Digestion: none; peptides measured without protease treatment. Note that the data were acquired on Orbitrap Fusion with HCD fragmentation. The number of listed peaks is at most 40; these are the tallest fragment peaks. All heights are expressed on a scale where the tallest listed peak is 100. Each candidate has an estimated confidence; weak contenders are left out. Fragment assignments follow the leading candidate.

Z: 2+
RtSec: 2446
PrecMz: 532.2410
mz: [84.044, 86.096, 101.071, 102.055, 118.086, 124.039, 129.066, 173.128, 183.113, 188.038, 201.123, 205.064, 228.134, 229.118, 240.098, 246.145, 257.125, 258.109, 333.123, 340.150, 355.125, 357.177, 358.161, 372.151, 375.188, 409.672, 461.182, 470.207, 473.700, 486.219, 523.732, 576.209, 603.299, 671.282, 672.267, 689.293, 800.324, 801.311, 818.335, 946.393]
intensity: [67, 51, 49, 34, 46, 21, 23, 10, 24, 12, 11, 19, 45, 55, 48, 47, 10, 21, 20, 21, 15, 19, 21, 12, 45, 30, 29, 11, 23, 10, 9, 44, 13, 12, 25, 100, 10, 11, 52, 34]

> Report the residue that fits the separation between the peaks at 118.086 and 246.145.
The difference is 128.059, which corresponds to glutamine (Q), residue mass 128.059.

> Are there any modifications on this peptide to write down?
Yes. To be listed: oxidation on M2.

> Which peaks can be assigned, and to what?
b6 at 689.293, imm(E-H2O) at 84.044, y2-NH3 at 229.118, b7 at 818.335, imm(L/I) at 86.096, imm(Q) at 101.071, int(EQ-H2O) at 240.098, y2 at 246.145, y1 at 118.086, y3 at 375.188, y2-H2O at 228.134, b5 at 576.209, b8 at 946.393, imm(E) at 102.055, b4 at 461.182, b6-NH3 at 672.267, y3-NH3 at 358.161, int(EQ) at 258.109, b3 at 333.123, b2 at 205.064, y3-H2O at 357.177, y5 at 603.299, int(QQD) at 372.151, b6-H2O at 671.282, b7-NH3 at 801.311, b7-H2O at 800.324, int(QQ) at 257.125, int(QDIE) at 486.219, precursor-NH3^2+ at 523.732

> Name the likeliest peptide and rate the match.
GM(ox)QQDIEQV, 0.99

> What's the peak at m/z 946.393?
m/z 946.393 is labelled b8, which refers to the first 8 residues (GMQQDIEQ), charge 1+.

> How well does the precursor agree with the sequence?
The theoretical value, m/z 532.2399, yields a relative error of +2.1 ppm.